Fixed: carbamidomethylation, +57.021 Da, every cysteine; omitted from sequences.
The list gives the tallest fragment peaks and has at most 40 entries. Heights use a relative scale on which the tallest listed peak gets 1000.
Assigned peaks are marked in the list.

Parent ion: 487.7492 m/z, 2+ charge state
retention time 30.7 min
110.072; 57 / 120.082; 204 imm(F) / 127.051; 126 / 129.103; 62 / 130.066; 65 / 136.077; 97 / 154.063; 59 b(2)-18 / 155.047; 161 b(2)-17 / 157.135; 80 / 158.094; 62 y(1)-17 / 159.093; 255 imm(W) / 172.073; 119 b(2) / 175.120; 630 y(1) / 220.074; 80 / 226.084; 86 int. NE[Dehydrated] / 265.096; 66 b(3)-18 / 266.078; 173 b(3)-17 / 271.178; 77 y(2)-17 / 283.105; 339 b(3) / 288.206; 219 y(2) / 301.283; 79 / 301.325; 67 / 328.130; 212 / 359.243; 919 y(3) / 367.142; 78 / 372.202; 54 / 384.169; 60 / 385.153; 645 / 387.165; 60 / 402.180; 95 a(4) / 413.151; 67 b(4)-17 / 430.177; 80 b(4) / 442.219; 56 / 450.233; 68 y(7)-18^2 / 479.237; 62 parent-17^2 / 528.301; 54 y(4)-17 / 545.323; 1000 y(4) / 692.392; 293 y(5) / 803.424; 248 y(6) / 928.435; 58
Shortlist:
  GNE[Dehydrated]FWAIR, very likely
Elemental formula: C46H63N13O11; Theoretical neutral mass: 973.4770 Da; Error: +7.0 ppm; Share of listed intensity explained: 73%; Backbone bonds with an ion: 6 of 7; Taxon: Homo sapiens; Residues whose order the peaks leave open: G1-N2

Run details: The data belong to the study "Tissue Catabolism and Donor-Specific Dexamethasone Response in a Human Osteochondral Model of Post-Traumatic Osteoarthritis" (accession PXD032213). The material is from Homo sapiens. Recorded for this sample: material: explant culture medium; clinical group: normal (Collins grade 0-1); treatment: mechanical injury + TNF-alpha/IL-6/sIL-6R; dose: 60% strain impact; 25 ng/mL TNF-alpha + 50 ng/mL IL-6 + 250 ng/mL sIL-6R; time: pooled medium days 3-21; medium: low-glucose phenol red-free DMEM. The proteins underwent trypsin digestion. Peptides were fragmented with HCD and the spectra were recorded on Q Exactive HF-X.